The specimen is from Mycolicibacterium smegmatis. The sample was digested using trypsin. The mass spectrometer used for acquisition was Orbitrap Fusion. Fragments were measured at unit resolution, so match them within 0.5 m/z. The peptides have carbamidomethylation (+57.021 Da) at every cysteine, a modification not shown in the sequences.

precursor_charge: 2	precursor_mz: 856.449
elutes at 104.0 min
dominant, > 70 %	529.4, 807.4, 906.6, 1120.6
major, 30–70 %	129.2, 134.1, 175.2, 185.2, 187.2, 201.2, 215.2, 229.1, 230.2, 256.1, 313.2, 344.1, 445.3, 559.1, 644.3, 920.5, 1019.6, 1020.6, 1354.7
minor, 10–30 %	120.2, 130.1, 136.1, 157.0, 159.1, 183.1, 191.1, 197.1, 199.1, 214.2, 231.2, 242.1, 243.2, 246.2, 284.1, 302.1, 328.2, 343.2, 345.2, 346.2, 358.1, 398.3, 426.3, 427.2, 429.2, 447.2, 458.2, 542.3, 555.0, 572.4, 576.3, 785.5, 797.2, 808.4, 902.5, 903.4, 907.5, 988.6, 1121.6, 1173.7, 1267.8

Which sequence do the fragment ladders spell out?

In neutral form, the 2+ precursor at m/z 856.449 has a mass of 1710.883 Da.

y ladder from the C-terminus, baseline water + proton = 19.018:
y1 175.2: +156.2 = R
y2 246.2: +71.0 = A
y3 345.2: +99.0 = V
y5 529.4: +184.2 = a gap that may be A + L/I, or P + S (this step gives no order)
y6 644.3: +114.9 = D
y7 807.4: +163.1 = Y
y8 906.6: +99.2 = V
y9 1019.6: +113.0 = L/I
y10 1120.6: +101.0 = T
y11 1267.8: +147.2 = F
y12 1354.7: +86.9 = S
The whole peptide (MH+) lies 357.2 above the last y ion, matching a gap, not read here

Take a proton (1.007) as the start and read the b series from the N-terminus:
b2 229.1: +228.1 = a gap that may be D + L/I, or E + V, or M + P, or N + N (this step gives no order)
b3 358.1: +129.0 = E
b4 445.3: +87.2 = S

What the steps support is [228.1 Da]ESFTLVYD[184.2 Da]VAR; they leave the rest open. L stands for leucine or isoleucine, which have the same mass.

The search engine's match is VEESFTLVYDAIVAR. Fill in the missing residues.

VE weighs 228.111, for the gap of 228.1.
AI weighs 184.121, for the gap of 184.2.
Whole peptide: calculated 1710.883 Da, measured 1710.883.

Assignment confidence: 99%
Fragment ions: {"807.4": "y7", "529.4": "y5", "906.6": "y8", "1120.6": "y10", "229.1": "b2", "201.2": "a2", "1019.6": "y9", "175.2": "y1", "445.3": "b4", "1020.6": "y9 isotope", "1354.7": "y12", "644.3": "y6", "907.5": "y8 isotope", "808.4": "y7 isotope", "345.2": "y3", "1121.6": "y10 isotope", "120.2": "immonium F", "328.2": "y3-NH3", "136.1": "immonium Y", "358.1": "b3", "1267.8": "y11", "246.2": "y2"}